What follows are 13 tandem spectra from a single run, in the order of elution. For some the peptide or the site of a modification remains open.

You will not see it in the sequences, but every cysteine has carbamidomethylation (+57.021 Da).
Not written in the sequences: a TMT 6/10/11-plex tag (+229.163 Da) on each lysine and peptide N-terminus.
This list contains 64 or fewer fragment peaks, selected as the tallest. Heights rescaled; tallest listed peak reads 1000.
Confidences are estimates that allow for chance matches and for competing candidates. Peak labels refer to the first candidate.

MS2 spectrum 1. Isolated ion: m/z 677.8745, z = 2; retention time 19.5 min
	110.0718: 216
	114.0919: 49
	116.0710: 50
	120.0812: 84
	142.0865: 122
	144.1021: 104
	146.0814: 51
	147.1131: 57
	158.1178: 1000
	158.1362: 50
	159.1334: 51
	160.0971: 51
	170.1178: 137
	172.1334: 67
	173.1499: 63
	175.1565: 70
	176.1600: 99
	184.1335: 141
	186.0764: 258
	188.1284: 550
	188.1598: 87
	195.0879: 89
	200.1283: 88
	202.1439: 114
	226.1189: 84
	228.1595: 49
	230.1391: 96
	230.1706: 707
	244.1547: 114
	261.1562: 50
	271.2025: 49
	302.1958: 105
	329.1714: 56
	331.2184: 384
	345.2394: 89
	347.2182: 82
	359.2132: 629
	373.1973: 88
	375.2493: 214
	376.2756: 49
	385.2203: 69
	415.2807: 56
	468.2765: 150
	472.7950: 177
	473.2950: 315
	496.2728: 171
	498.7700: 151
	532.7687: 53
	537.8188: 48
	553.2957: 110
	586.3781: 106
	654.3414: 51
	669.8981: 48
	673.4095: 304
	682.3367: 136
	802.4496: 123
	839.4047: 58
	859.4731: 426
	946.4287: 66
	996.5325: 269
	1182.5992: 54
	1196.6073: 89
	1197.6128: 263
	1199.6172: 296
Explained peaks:
m/z 376.2756: y1
m/z 473.2950: y2
m/z 586.3781: y3
m/z 673.4095: y4
m/z 802.4496: y5
m/z 859.4731: y6
m/z 996.5325: y7
m/z 498.7700: y7(2+)
m/z 359.2132: b1
m/z 496.2728: b2
m/z 553.2957: b3
m/z 682.3367: b4
m/z 331.2184: a1
m/z 468.2765: a2
m/z 654.3414: a4
m/z 110.0718: imm(H)
m/z 230.1706: whole tag
First choice: EHGESLD[-18.0106]K (prob. 90%)
Bond coverage: 7 of 7; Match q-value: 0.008; Protein: Titin (Ttn, A2ASS6); Precursor neutral mass: 1353.734 Da; Residues the ladder does not order: none

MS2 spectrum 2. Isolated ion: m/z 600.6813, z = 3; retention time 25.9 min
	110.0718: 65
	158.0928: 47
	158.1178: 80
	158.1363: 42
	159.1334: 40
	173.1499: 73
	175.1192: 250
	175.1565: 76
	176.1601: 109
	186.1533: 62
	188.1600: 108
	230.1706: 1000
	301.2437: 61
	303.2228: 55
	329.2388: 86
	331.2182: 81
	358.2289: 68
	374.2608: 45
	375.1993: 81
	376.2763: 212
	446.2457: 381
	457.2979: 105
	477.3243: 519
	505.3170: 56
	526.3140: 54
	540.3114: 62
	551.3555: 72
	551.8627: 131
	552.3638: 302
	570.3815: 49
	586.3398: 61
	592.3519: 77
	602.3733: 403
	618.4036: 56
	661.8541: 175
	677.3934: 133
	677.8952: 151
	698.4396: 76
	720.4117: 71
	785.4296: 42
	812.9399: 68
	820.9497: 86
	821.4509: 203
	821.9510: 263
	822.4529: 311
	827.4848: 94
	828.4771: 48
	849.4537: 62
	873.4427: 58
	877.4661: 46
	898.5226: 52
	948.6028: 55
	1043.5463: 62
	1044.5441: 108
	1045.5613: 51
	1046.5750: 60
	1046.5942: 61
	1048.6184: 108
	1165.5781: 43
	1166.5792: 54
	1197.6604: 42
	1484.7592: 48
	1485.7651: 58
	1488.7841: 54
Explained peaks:
m/z 376.2763: y1
m/z 477.3243: y2
m/z 592.3519: y3
m/z 720.4117: y4
m/z 849.4537: y5
m/z 677.3934: y7(2+)
m/z 331.2182: b1
m/z 446.2457: b2
m/z 540.3114: b5(2+)
m/z 661.8541: b7(2+)
m/z 303.2228: a1
m/z 230.1706: whole tag
m/z 677.8952: y7(2+)+i
First choice: TDFKEQDTK with an M+1 precursor (prob. 99%)
Bond coverage: 7 of 8; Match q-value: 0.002; Protein: E3 ubiquitin-protein ligase listerin (Ltn1, Q6A009); Precursor neutral mass: 1799.022 Da (M+1 peak); Residues the ladder does not order: F3-K4

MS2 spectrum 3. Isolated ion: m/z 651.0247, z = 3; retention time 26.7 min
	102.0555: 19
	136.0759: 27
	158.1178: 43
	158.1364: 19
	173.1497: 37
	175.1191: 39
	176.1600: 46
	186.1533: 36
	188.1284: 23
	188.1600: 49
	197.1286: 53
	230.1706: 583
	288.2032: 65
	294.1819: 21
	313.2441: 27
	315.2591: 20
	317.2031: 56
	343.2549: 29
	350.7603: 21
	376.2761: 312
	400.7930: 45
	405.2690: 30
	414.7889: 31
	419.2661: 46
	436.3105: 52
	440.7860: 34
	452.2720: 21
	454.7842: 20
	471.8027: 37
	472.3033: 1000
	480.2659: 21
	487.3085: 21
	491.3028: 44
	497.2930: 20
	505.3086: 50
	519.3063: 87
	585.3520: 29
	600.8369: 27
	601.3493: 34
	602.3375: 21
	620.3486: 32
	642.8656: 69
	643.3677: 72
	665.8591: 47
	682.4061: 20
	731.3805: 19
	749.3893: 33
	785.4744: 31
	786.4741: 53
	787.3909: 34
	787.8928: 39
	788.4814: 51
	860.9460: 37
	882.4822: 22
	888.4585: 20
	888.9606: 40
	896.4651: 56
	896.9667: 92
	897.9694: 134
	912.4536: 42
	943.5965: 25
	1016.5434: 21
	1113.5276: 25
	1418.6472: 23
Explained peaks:
m/z 376.2761: y1
m/z 491.3028: y2
m/z 620.3486: y3
m/z 749.3893: y4
m/z 912.4536: y5
m/z 317.2031: b1
m/z 480.2659: b2
m/z 419.2661: b3(2+)
m/z 454.7842: b4(2+)
m/z 519.3063: b5(2+)
m/z 600.8369: b6(2+)
m/z 787.3909: b9(2+)
m/z 602.3375: y3-18
m/z 731.3805: y4-18
m/z 452.2720: a2
m/z 102.0555: imm(E)
m/z 136.0759: imm(Y)
m/z 230.1706: whole tag
m/z 787.8928: b9(2+)+i
First choice: SYKAEYEEDK with an M+2 precursor (prob. 99%)
Bond coverage: 9 of 9; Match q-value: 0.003; Protein: Nebulin (Neb, A0A571BF58); Precursor neutral mass: 1950.052 Da (M+2 peak); Residues the ladder does not order: none

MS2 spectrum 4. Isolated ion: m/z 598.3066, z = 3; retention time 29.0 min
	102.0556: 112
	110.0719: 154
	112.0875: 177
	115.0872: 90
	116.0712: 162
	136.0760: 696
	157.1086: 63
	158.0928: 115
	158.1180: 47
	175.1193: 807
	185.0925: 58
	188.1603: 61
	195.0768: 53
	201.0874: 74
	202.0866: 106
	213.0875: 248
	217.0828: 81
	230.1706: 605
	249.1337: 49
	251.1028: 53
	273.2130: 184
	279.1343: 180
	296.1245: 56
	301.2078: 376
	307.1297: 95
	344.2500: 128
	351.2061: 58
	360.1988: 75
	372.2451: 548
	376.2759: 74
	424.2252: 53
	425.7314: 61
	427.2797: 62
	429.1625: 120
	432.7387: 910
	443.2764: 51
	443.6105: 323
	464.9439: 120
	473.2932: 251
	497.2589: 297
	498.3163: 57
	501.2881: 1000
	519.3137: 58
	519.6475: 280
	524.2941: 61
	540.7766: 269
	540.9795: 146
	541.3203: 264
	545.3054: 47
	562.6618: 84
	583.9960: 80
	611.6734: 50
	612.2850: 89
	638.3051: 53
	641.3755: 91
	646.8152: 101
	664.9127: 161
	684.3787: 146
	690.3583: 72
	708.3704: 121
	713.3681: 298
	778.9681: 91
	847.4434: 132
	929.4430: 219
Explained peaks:
m/z 175.1193: y1
m/z 351.2061: y5(2+)
m/z 432.7387: y6(2+)
m/z 540.7766: y8(2+)
m/z 646.8152: y10(2+)
m/z 301.2078: b1
m/z 372.2451: b2
m/z 501.2881: b3
m/z 713.3681: b5
m/z 929.4430: b7
m/z 157.1086: y1-18
m/z 158.0928: y1-17
m/z 427.2797: y3-17
m/z 541.3203: y4-17
m/z 684.3787: y5-17
m/z 847.4434: y6-17
m/z 424.2252: y6-17(2+)
m/z 638.3051: y10-17(2+)
m/z 273.2130: a1
m/z 344.2500: a2
m/z 473.2932: a3
m/z 185.0925: int(PD-28)
m/z 201.0874: int(AE)
m/z 213.0875: int(PD)
m/z 217.0828: int(DT)
m/z 279.1343: int(YE[+14.0157]-28)
m/z 307.1297: int(YE[+14.0157])
m/z 429.1625: int(PDTD)
m/z 102.0556: imm(E)
m/z 112.0875: imm(R-17)
m/z 136.0760: imm(Y)
m/z 230.1706: whole tag
First choice: AAEPDTDYE[+14.0157]NLRR (prob. 90%)
Bond coverage: 7 of 12; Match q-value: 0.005; Protein: Ryanodine receptor 1 (Ryr1, E9PZQ0); Precursor neutral mass: 1791.898 Da; Residues the ladder does not order: P4-D5, T6-D7, E9-R12

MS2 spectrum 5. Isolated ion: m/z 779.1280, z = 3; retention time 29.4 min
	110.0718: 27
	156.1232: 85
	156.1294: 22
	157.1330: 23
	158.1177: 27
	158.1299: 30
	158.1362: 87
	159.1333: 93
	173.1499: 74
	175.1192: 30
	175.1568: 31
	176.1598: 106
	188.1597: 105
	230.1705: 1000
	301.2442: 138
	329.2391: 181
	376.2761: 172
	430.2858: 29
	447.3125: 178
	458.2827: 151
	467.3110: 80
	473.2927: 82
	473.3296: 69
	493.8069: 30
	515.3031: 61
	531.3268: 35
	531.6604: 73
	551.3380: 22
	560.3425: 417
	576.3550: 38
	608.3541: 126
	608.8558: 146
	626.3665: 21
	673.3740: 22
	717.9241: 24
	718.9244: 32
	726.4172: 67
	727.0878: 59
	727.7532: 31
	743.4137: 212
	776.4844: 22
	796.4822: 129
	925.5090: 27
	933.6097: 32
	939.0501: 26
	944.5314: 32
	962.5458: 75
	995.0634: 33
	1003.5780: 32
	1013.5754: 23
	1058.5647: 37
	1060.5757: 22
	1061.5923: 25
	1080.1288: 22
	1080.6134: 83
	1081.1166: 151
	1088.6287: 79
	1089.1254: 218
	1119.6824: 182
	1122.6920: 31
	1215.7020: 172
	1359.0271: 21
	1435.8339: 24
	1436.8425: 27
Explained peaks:
m/z 376.2761: y1
m/z 447.3125: y2
m/z 576.3550: y3
m/z 933.6097: y4
m/z 467.3110: y4(2+)
m/z 1119.6824: y6
m/z 560.3425: y6(2+)
m/z 796.4822: y8(2+)
m/z 939.0501: y11(2+)
m/z 626.3665: y11(3+)
m/z 1003.5780: y12(2+)
m/z 329.2391: b1
m/z 458.2827: b2
m/z 515.3031: b3
m/z 743.4137: b5
m/z 1215.7020: b7
m/z 608.3541: b7(2+)
m/z 944.5314: b11(2+)
m/z 551.3380: y6-18(2+)
m/z 608.8558: y7-18(2+)
m/z 995.0634: y12-17(2+)
m/z 301.2442: a1
m/z 430.2858: a2
m/z 473.2927: int(DK)
m/z 673.3740: int(GEKE)
m/z 230.1705: whole tag
First choice: VEGLDKDGEKEAK with an M+1 precursor (prob. 99%)
Bond coverage: 9 of 12; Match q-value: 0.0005; Protein: Alpha-2-macroglobulin receptor-associated protein (Lrpap1, P55302); Precursor neutral mass: 2334.362 Da (M+1 peak); Residues the ladder does not order: L4-D5, K6-D7, G8-E9

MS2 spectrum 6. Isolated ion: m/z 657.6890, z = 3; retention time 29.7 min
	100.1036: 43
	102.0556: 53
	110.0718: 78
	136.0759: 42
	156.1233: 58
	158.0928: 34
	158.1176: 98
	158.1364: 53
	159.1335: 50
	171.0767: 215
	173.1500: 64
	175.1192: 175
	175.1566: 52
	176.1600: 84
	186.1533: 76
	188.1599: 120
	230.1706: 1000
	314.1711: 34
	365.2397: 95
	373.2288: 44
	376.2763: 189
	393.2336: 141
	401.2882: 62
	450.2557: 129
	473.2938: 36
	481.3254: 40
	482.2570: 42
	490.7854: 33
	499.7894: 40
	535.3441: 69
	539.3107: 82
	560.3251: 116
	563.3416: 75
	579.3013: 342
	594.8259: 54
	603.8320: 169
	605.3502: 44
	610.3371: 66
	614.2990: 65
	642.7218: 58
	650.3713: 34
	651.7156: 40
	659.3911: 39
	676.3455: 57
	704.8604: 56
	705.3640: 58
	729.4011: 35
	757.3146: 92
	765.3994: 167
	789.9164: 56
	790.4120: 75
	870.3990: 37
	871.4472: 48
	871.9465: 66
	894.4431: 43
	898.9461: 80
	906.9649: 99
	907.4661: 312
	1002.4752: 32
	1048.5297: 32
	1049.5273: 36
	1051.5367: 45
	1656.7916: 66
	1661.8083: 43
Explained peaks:
m/z 376.2763: y1
m/z 473.2938: y2
m/z 560.3251: y3
m/z 539.3107: y5(2+)
m/z 603.8320: y6(2+)
m/z 704.8604: y8(2+)
m/z 789.9164: y10(2+)
m/z 393.2336: b1
m/z 450.2557: b2
m/z 563.3416: b3
m/z 650.3713: b4
m/z 765.3994: b5
m/z 894.4431: b6
m/z 594.8259: y6-18(2+)
m/z 365.2397: a1
m/z 535.3441: a3
m/z 102.0556: imm(E)
m/z 136.0759: imm(Y)
m/z 230.1706: whole tag
m/z 705.3640: y8(2+)+i
m/z 790.4120: y10(2+)+i
First choice: YGISDECKSD[-18.0106]K (prob. 85%)
Bond coverage: 9 of 10; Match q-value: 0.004; Protein: Titin (Ttn, A2ASS6); Precursor neutral mass: 1970.045 Da; Residues the ladder does not order: C7-K8

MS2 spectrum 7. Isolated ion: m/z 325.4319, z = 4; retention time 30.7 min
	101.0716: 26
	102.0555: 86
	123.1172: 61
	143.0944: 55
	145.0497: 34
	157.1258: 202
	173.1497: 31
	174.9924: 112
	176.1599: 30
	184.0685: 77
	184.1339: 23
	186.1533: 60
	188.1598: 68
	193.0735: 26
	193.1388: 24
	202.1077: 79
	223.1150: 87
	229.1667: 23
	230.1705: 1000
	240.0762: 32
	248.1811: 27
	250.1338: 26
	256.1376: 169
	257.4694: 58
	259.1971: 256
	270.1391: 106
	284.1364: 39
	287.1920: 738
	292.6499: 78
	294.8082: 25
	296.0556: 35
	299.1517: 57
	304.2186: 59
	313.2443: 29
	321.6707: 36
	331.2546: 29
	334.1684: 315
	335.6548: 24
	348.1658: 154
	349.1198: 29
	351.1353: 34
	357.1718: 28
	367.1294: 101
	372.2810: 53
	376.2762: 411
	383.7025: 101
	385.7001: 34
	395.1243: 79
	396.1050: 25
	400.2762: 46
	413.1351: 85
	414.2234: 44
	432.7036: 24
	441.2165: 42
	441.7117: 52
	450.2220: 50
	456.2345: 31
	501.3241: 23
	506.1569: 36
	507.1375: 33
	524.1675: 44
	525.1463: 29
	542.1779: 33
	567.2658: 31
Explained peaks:
m/z 376.2762: y1
m/z 450.2220: y5(2+)
m/z 287.1920: b1
m/z 400.2762: b2
m/z 567.2658: b3
m/z 441.2165: y5-18(2+)
m/z 441.7117: y5-17(2+)
m/z 259.1971: a1
m/z 372.2810: a2
m/z 395.1243: int(E[+37.9469]QV)
m/z 524.1675: int(E[+37.9469]QVE)
m/z 101.0716: imm(Q)
m/z 102.0555: imm(E)
m/z 230.1705: whole tag
First choice: GLEQVEK plus a calcium ion in place of two protons (+37.947 Da), site not determined (prob. 90%)
Protein: Alpha-actinin-3 (Actn3, O88990); Precursor neutral mass: 1297.698 Da

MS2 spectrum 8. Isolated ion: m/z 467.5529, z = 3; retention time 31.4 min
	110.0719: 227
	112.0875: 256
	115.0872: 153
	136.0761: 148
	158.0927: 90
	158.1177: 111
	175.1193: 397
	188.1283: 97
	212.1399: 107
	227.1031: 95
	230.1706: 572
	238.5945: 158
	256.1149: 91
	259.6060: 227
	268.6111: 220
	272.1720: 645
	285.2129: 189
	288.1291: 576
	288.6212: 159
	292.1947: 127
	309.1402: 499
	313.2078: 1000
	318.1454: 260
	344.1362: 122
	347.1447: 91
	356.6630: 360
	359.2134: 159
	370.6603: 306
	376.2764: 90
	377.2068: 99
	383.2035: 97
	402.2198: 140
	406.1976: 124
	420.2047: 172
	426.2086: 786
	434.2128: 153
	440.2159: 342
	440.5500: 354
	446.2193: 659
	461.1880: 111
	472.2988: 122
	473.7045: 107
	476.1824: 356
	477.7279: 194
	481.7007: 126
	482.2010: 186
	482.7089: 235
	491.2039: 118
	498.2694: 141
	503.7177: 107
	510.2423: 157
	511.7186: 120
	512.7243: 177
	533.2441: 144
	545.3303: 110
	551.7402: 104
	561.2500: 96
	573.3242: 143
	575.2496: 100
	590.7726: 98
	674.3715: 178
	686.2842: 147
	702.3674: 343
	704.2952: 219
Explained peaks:
m/z 175.1193: y1
m/z 272.1720: y2
m/z 268.6111: y4(2+)
m/z 318.1454: y5(2+)
m/z 512.7243: y8(2+)
m/z 377.2068: b1
m/z 158.0927: y1-17
m/z 259.6060: y4-18(2+)
m/z 309.1402: y5-18(2+)
m/z 503.7177: y8-18(2+)
m/z 573.3242: b3-64
m/z 702.3674: b4-64
m/z 446.2193: parent-64(3+)
m/z 112.0875: imm(R-17)
m/z 136.0761: imm(Y)
m/z 230.1706: whole tag
First choice: M[+15.9949]PYEVPEPR plus a calcium ion in place of two protons (+37.947 Da), site not determined (prob. 90%)
Protein: Titin (Ttn, A2ASS6); Precursor neutral mass: 1399.637 Da

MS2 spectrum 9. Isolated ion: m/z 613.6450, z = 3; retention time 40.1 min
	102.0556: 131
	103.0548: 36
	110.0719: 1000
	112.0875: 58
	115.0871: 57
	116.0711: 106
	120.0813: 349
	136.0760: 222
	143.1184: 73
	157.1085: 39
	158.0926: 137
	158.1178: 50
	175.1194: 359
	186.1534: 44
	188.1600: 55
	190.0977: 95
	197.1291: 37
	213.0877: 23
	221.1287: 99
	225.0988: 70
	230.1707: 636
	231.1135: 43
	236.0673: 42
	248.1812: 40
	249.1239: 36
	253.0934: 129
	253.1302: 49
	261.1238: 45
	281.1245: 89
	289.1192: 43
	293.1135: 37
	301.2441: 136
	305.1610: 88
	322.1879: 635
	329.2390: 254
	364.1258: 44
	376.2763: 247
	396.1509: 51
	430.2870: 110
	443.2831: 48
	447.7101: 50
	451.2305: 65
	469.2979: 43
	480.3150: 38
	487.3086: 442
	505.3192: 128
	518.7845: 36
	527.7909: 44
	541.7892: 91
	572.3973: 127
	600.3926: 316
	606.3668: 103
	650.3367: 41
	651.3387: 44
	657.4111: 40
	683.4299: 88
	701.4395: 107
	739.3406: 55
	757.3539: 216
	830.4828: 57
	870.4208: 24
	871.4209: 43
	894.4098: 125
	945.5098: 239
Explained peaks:
m/z 175.1194: y1
m/z 322.1879: y2
m/z 451.2305: y3
m/z 757.3539: y5
m/z 894.4098: y6
m/z 447.7101: y6(2+)
m/z 329.2390: b1
m/z 430.2870: b2
m/z 487.3086: b3
m/z 600.3926: b4
m/z 701.4395: b5
m/z 830.4828: b6
m/z 945.5098: b7
m/z 541.7892: b8(2+)
m/z 157.1085: y1-18
m/z 158.0926: y1-17
m/z 305.1610: y2-17
m/z 739.3406: y5-18
m/z 469.2979: b3-18
m/z 683.4299: b5-18
m/z 301.2441: a1
m/z 572.3973: a4
m/z 225.0988: int(DH-28)
m/z 253.0934: int(DH)
m/z 253.1302: int(HE[+14.0157]-28)
m/z 281.1245: int(HE[+14.0157])
m/z 293.1135: int(YE)
m/z 396.1509: int(DHE[+14.0157])
m/z 102.0556: imm(E)
m/z 110.0719: imm(H)
m/z 112.0875: imm(R-17)
m/z 120.0813: imm(F)
m/z 136.0760: imm(Y)
m/z 230.1707: whole tag
First choice: VTGLTEDHE[+14.0157]YEFR (prob. 85%)
Bond coverage: 11 of 12; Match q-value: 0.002; Protein: Titin (Ttn, A2ASS6); Precursor neutral mass: 1837.913 Da; Residues the ladder does not order: E9-Y10

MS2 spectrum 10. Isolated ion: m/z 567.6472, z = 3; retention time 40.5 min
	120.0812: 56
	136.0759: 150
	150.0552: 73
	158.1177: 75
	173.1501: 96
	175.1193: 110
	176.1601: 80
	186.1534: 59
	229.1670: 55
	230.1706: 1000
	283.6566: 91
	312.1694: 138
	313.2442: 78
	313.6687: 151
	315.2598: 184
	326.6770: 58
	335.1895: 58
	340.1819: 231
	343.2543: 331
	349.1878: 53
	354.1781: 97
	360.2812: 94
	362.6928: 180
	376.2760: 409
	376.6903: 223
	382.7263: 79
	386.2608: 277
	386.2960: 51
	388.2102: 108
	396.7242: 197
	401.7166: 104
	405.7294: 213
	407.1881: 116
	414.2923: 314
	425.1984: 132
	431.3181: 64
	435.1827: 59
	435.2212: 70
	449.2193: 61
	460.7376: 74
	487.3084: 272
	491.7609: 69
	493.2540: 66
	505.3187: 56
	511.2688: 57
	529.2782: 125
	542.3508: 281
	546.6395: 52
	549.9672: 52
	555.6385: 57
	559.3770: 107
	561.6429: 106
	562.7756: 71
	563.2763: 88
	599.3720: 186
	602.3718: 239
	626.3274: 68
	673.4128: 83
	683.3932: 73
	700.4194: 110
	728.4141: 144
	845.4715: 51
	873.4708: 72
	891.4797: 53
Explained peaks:
m/z 376.2760: y1
m/z 529.2782: y2
m/z 626.3274: y3
m/z 313.6687: y3(2+)
m/z 349.1878: y4(2+)
m/z 405.7294: y5(2+)
m/z 343.2543: b1
m/z 414.2923: b2
m/z 542.3508: b3
m/z 599.3720: b4
m/z 728.4141: b5
m/z 891.4797: b6
m/z 511.2688: y2-18
m/z 340.1819: y4-18(2+)
m/z 396.7242: y5-18(2+)
m/z 873.4708: b6-18
m/z 315.2598: a1
m/z 386.2960: a2
m/z 700.4194: a5
m/z 561.6429: parent-18(3+)
m/z 435.1827: int(IAPE[+23.9581])
m/z 136.0759: imm(Y)
m/z 230.1706: whole tag
First choice: LAQGEYIAPEK plus an aluminium ion in place of three protons (+23.958 Da), site not determined (prob. 90%)
Precursor neutral mass: 1699.920 Da

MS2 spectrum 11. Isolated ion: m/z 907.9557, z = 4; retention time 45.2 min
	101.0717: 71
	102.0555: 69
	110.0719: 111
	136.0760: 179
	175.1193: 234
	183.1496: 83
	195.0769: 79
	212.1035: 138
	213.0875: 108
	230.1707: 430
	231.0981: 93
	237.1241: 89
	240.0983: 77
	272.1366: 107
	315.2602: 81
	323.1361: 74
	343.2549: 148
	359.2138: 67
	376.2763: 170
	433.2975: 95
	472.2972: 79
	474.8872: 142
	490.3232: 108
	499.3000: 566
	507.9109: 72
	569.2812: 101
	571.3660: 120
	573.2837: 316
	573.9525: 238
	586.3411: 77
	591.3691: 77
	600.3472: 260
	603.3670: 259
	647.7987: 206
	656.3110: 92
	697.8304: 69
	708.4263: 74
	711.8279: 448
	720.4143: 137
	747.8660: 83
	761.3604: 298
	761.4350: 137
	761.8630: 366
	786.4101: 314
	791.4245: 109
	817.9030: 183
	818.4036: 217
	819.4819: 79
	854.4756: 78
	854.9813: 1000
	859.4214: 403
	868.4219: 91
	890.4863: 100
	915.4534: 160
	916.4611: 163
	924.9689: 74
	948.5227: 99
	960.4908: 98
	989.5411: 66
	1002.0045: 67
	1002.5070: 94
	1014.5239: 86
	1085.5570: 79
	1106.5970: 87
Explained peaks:
m/z 175.1193: y1
m/z 499.3000: y4
m/z 600.3472: y5
m/z 786.4101: y7
m/z 915.4534: y8
m/z 1014.5239: y9
m/z 1085.5570: y10
m/z 359.2138: b1
m/z 472.2972: b2
m/z 571.3660: b3
m/z 708.4263: b4
m/z 647.7987: b8(2+)
m/z 711.8279: b9(2+)
m/z 474.8872: b9(3+)
m/z 761.3604: b10(2+)
m/z 507.9109: b10(3+)
m/z 817.9030: b11(2+)
m/z 868.4219: b12(2+)
m/z 924.9689: b13(2+)
m/z 960.4908: b14(2+)
m/z 272.1366: y2-17
m/z 859.4214: b12-18(2+)
m/z 916.4611: b13-17(2+)
m/z 1002.0045: b15-18(2+)
m/z 1002.5070: b15-17(2+)
m/z 213.0875: int(TE-18)
m/z 231.0981: int(TE)
m/z 101.0717: imm(Q)
m/z 102.0555: imm(E)
m/z 110.0719: imm(H)
m/z 136.0760: imm(Y)
m/z 230.1707: whole tag
m/z 761.8630: b10(2+)+i
m/z 818.4036: b11(2+)+i
First choice: EIVHCCHEQVLTLATEQTYAVEGETPINR with an M+2 precursor (prob. 99%)
Bond coverage: 18 of 28; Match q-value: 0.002; Protein: Popeye domain-containing protein 2 (Popdc2, Q9ES82); Precursor neutral mass: 3627.794 Da (M+2 peak); Residues the ladder does not order: C5-E8, T15-Y19, G23-E24, P26-N28

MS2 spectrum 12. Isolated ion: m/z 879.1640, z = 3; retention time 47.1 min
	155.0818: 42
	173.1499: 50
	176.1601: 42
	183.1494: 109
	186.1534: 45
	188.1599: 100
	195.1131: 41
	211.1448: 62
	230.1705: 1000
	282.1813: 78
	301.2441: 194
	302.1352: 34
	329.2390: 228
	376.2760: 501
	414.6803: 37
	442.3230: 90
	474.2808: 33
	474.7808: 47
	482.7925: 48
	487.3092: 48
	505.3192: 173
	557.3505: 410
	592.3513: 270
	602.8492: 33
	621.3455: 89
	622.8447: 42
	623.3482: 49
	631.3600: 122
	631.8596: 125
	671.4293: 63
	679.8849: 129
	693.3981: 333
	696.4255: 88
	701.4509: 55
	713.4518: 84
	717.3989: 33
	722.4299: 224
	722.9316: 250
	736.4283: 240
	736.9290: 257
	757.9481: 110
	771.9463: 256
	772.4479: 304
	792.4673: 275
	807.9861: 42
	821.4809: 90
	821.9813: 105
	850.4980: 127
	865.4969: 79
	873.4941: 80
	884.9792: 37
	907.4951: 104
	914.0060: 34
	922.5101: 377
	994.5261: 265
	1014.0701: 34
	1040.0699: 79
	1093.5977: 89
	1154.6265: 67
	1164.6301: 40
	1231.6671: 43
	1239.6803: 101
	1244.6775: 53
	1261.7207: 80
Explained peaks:
m/z 376.2760: y1
m/z 505.3192: y2
m/z 592.3513: y3
m/z 693.3981: y4
m/z 792.4673: y5
m/z 907.4951: y6
m/z 994.5261: y7
m/z 1093.5977: y8
m/z 1164.6301: y9
m/z 884.9792: y15(2+)
m/z 1040.0699: y18(2+)
m/z 329.2390: b1
m/z 442.3230: b2
m/z 557.3505: b3
m/z 713.4518: b4
m/z 482.7925: b7(2+)
m/z 602.8492: b9(2+)
m/z 1261.7207: b10
m/z 631.3600: b10(2+)
m/z 679.8849: b11(2+)
m/z 736.4283: b12(2+)
m/z 771.9463: b13(2+)
m/z 821.4809: b14(2+)
m/z 922.5101: b16(2+)
m/z 487.3092: y2-18
m/z 696.4255: b4-17
m/z 850.4980: b6-17
m/z 474.2808: b7-17(2+)
m/z 1244.6775: b10-17
m/z 622.8447: b10-17(2+)
m/z 914.0060: b16-17(2+)
m/z 301.2441: a1
m/z 873.4941: parent-17(3+)
m/z 155.0818: int(PG)
m/z 183.1494: int(PL-28)
m/z 195.1131: int(PP)
m/z 211.1448: int(PL)
m/z 282.1813: int(PLA)
m/z 302.1352: int(VSD)
m/z 230.1705: whole tag
m/z 623.3482: b10-17(2+)+i
m/z 631.8596: b10(2+)+i
m/z 736.9290: b12(2+)+i
m/z 772.4479: b13(2+)+i
m/z 821.9813: b14(2+)+i
First choice: VLDRPGPPE[+14.0157]GPLAVSDVTSEK (prob. 85%)
Bond coverage: 18 of 20; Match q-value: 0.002; Protein: Titin (Ttn, A2ASS6); Precursor neutral mass: 2634.470 Da; Residues the ladder does not order: P5-G6, P8-E9

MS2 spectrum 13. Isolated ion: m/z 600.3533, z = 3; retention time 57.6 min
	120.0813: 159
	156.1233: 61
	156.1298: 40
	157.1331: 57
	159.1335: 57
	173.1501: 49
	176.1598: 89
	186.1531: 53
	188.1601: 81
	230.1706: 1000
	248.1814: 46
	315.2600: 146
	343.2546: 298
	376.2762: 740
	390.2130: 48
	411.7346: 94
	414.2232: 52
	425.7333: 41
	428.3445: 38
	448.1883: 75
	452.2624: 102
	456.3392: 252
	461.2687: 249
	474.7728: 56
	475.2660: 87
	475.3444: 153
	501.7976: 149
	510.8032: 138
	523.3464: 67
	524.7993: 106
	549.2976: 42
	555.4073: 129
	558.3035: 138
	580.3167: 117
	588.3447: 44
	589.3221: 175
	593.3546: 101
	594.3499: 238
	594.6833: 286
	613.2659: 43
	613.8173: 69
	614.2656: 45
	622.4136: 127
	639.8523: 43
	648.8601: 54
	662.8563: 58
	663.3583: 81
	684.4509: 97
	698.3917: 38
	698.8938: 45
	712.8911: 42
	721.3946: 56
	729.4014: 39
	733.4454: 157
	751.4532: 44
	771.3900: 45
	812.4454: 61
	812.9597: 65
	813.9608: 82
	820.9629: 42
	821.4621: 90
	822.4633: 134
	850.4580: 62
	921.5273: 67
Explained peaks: nothing assigned
First choice: unassigned
Precursor neutral mass: 1798.038 Da

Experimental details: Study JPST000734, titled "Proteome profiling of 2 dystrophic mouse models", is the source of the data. Species: Mus musculus. Muscle cryosections lysed in SDS, filter-aided digestion with trypsin, TMT10plex labelling, IPG-IEF pH 3.7-4.9 peptide fractionation; nanoLC C18 with DMSO/formic acid gradient, Q Exactive data-dependent top-5 HCD. Sample conditions: strain: C57BL/6 background; material: tibialis anterior muscle; health: mixed: healthy and Duchenne muscular dystrophy models; time: 80 weeks of age; multiplexed genotypes: wild type, mdx, mdx52 (3 mice each); fraction: IEF fraction 54. Cleaved with trypsin. For these measurements the instrument was Q Exactive and fragmentation was done by HCD.